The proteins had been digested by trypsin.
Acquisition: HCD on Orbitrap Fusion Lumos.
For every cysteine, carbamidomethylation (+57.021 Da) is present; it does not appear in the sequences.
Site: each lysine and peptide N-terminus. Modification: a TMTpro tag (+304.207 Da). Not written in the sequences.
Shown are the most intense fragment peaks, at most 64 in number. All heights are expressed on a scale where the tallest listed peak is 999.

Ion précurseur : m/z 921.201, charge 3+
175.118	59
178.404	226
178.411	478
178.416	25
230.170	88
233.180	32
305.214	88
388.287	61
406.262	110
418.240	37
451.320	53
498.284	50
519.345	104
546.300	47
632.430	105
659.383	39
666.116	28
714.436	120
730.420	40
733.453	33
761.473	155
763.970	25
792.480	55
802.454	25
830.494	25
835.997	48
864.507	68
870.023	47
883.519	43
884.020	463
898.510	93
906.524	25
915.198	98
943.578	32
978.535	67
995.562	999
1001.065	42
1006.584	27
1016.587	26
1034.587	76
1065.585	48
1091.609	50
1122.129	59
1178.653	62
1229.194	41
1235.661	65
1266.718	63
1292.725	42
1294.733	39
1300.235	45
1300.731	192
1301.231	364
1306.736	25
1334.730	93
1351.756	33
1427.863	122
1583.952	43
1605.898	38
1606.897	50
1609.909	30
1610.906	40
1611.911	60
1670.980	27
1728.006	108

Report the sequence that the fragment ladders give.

The precursor m/z of 921.201 at charge 3+ translates to a neutral mass of 2760.581 Da.

In the y series, reading runs from the C-terminus and begins at water plus a proton (19.018):
y1 175.118: +156.100 = R
y ion 418.240: +243.122 = possibly R + S
y ion 546.300: +128.060 = Q
y ion 659.383: +113.083 = L/I
y ion 730.420: +71.037 = A
y ion 898.510: +168.090 = possibly A + P
y ion 995.562: +97.052 = P
y ion 1427.863: +432.301 = K(+304.21)
y ion 1583.952: +156.089 = possibly R, or G + V
y ion 1670.980: +87.028 = S
y ion 1728.006: +57.026 = G
Remaining mass between the last y ion and MH+: 1033.58 = residues not identified by this step

Stepping through the b ions from the N-terminus, beginning from a proton (1.007):
b1 406.262: +405.255 = T with the terminal +304.21
b2 519.345: +113.083 = L/I
b3 632.430: +113.085 = L/I
b4 761.473: +129.043 = E
b6 1034.587: +273.114 = possibly C(+57.02) + L/I, or S + W
b7 1091.609: +57.022 = G
b9 1235.661: +144.052 = possibly G + S
b10 1334.730: +99.069 = V

Across the two ladders, b 1235.661 to the complement of y 1583.952: 57.02 = G

From these steps alone: TLLE[273.114]GSGVKP[168.090]ALQ[243.122]R. Any L could be I.

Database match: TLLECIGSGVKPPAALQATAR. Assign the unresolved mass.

Gap 273.114 -> C(cam)I (273.115)
Gap 168.090 -> PA (168.090)
Gap 243.122 -> ATA (243.122)
Its calculated mass is 2760.582 Da, and the precursor gives 2760.581.

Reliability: 99%
Ions assigned:
175.12	y1
305.21	whole tag
406.26	b1
418.24	y4
498.28	y10^2+
519.35	b2
546.30	y5
632.43	b3
659.38	y6
714.44	y11^2+
730.42	y7
761.47	b4
763.97	y12^2+
792.48	y13^2+
836.00	y14^2+
864.51	y15^2+
884.02	b11^2+
898.51	y9
915.20	parent-H2O^3+
978.54	y10-NH3
995.56	y10
1001.07	y17^2+
1016.59	b14^2+
1034.59	b6
1065.59	y18^2+
1091.61	b7
1122.13	y19^2+
1235.66	b9
1306.74	a10
1334.73	b10
1427.86	y11
1583.95	y13
1670.98	y14
1728.01	y15